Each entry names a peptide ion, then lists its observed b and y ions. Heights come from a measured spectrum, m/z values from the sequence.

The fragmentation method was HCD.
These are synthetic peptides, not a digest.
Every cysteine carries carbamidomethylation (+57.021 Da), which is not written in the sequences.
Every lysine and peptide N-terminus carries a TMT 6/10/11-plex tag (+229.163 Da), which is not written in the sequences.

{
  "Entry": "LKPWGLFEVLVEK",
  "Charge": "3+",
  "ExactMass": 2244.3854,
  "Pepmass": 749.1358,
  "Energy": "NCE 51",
  "mz_values": [1300.818, 1153.750, 1040.666, 983.644, 816.539, 717.471, 715.434, 700.512, 650.913, 604.387, 577.379, 520.836, 505.318, 492.326, 399.286, 376.276, 350.760, 343.254],
  "intensity_values": [20, 50, 130, 40, 50, 170, 120, 440, 170, 370, 430, 1000, 580, 300, 80, 670, 470, 630],
  "label": ["b7", "b6", "b5", "b4", "y5", "y4", "b8(2+)", "b2", "b7(2+)", "y3", "b6(2+)", "b5(2+)", "y2", "b4(2+)", "b3(2+)", "y1", "b2(2+)", "b1"]
}

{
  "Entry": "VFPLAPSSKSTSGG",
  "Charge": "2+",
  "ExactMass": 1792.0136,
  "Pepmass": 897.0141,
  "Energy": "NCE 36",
  "mz_values": [1464.790, 1317.721, 1220.668, 1107.584, 1036.547, 1028.598, 852.462, 830.987, 787.471, 765.430, 757.481, 736.948, 732.898, 686.444, 659.364, 573.360, 518.777, 476.307, 329.239],
  "intensity_values": [200, 450, 50, 240, 810, 90, 90, 60, 80, 40, 310, 70, 60, 270, 60, 40, 70, 810, 1000],
  "label": ["y13", "y12", "y11", "y10", "y9", "b8", "y7", "b12(2+)", "b11(2+)", "y6", "b5", "b10(2+)", "y13(2+)", "b4", "y12(2+)", "b3", "y9(2+)", "b2", "b1"]
}

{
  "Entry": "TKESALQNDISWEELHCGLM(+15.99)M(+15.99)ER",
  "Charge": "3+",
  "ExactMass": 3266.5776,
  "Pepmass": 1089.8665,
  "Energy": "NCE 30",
  "mz_values": [1445.800, 1330.773, 1307.554, 1250.631, 1216.730, 1178.511, 1170.615, 1102.086, 1088.672, 1065.427, 1045.544, 981.023, 975.588, 928.369, 916.501, 911.900, 855.358, 823.462, 817.518, 811.842, 779.946, 768.338, 723.404, 665.890, 654.281, 608.869, 598.232, 544.839, 533.217, 452.779, 451.197, 409.263, 175.119],
  "intensity_values": [140, 50, 60, 120, 80, 90, 200, 300, 100, 220, 530, 320, 60, 260, 90, 110, 100, 430, 50, 80, 550, 140, 1000, 120, 50, 200, 70, 150, 150, 30, 40, 80, 140],
  "label": ["b9", "b8", "y10", "b17(2+)", "b7", "y9", "b16(2+)", "b15(2+)", "b6", "y8", "b14(2+)", "b13(2+)", "b5", "y7", "b12(2+)", "y14(2+)", "y13(2+)", "b11(2+)", "b3", "y12(2+)", "b10(2+)", "y6", "b9(2+)", "b8(2+)", "y10(2+)", "b7(2+)", "y4", "b6(2+)", "y8(2+)", "b4(2+)", "y3", "b3(2+)", "y1"]
}

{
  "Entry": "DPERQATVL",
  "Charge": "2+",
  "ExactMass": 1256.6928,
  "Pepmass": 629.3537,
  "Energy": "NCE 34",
  "mz_values": [1027.537, 913.510, 727.394, 687.415, 571.292, 563.806, 514.272, 463.748, 442.250, 428.230, 364.200, 345.197, 231.170, 132.102],
  "intensity_values": [20, 550, 20, 60, 100, 260, 280, 60, 20, 60, 160, 1000, 70, 30],
  "label": ["b7", "y8", "b4", "y6", "b3", "b8(2+)", "b7(2+)", "b6(2+)", "b2", "b5(2+)", "b4(2+)", "b1", "y2", "y1"]
}

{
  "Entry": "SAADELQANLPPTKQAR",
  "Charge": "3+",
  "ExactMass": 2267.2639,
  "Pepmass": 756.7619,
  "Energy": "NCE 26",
  "mz_values": [1565.932, 1452.848, 1324.790, 1253.753, 1242.653, 1139.710, 1129.569, 1047.583, 1026.626, 1015.526, 1012.065, 976.542, 944.489, 941.023, 929.573, 905.505, 847.991, 832.520, 816.430, 783.470, 731.473, 726.928, 703.346, 662.899, 627.380, 574.303, 570.359, 513.817, 465.290, 459.276, 388.239, 374.215, 317.202, 246.156, 175.119],
  "intensity_values": [10, 30, 100, 100, 90, 80, 230, 60, 1000, 130, 20, 20, 200, 10, 230, 20, 50, 20, 430, 40, 10, 20, 830, 50, 30, 340, 70, 570, 30, 90, 60, 20, 70, 20, 90],
  "label": ["y12", "y11", "y10", "y9", "b10", "y8", "b9", "b16(2+)", "y7", "b8", "b15(2+)", "y16(2+)", "b7", "y15(2+)", "y6", "y14(2+)", "y13(2+)", "y5", "b6", "y12(2+)", "y4", "y11(2+)", "b5", "y10(2+)", "y9(2+)", "b4", "y8(2+)", "y7(2+)", "y6(2+)", "b3", "b2", "y3", "b1", "y2", "y1"]
}

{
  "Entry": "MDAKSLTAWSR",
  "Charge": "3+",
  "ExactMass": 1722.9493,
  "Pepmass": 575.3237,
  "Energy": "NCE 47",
  "mz_values": [904.533, 820.431, 733.399, 682.380, 638.870, 624.867, 620.315, 603.352, 589.348, 552.828, 547.275, 519.267, 496.286, 476.238, 452.770, 448.230, 361.211, 262.151, 175.119],
  "intensity_values": [20, 120, 60, 40, 80, 180, 130, 280, 120, 220, 150, 150, 330, 710, 200, 110, 220, 170, 1000],
  "label": ["b4", "y7", "y6", "y10(2+)", "b8(2+)", "y9(2+)", "y5", "b7(2+)", "y8(2+)", "b6(2+)", "b3", "y4", "b5(2+)", "b2", "b4(2+)", "y3", "b1", "y2", "y1"]
}

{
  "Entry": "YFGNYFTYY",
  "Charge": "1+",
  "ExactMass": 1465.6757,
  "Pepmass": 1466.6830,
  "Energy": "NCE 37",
  "mz_values": [1122.546, 1021.498, 874.430, 711.366, 597.323, 540.302, 393.234, 345.145],
  "intensity_values": [40, 140, 370, 1000, 360, 330, 710, 20],
  "label": ["b7", "b6", "b5", "b4", "b3", "b2", "b1", "y2"]
}